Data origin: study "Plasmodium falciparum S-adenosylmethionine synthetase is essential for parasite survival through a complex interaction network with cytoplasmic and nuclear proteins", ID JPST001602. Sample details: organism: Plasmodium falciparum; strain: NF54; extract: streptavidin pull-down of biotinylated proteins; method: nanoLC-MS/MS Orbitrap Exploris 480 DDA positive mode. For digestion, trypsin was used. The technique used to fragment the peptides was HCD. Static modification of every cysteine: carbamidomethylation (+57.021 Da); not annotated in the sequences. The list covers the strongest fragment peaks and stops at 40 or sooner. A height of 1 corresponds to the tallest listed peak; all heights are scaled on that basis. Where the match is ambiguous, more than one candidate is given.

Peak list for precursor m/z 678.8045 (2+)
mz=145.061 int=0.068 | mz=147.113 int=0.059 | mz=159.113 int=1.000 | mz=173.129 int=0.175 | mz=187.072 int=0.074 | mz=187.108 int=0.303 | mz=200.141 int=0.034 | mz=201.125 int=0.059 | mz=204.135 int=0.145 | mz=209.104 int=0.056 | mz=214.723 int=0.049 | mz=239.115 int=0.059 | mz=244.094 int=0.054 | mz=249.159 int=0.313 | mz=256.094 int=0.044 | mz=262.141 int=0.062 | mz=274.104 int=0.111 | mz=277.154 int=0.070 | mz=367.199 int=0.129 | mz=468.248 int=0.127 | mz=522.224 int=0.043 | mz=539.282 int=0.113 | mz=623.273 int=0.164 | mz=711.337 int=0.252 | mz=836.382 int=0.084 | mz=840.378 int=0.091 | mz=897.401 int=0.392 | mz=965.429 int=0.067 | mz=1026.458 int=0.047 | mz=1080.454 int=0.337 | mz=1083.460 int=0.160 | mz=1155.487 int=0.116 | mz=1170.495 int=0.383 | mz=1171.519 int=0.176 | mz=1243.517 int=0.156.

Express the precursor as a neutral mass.
M = (m/z − 1.00728) × 2 = 1355.594 Da.

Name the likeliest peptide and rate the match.
  IYDENVTMEDK - 0.99

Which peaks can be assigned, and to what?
{"147.113": "y(1)", "249.159": "a(2)", "262.141": "y(2)", "277.154": "b(2)", "522.224": "y(4)", "623.273": "y(5)", "836.382": "y(7)", "965.429": "y(8)", "1080.454": "y(9)", "1243.517": "y(10)"}

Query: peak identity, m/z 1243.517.
It is y(10) at m/z 1243.517: the last 10 residues (YDENVTMEDK), charge 1+.

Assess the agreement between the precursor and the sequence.
Theory gives m/z 678.8030; the error is then +2.2 ppm.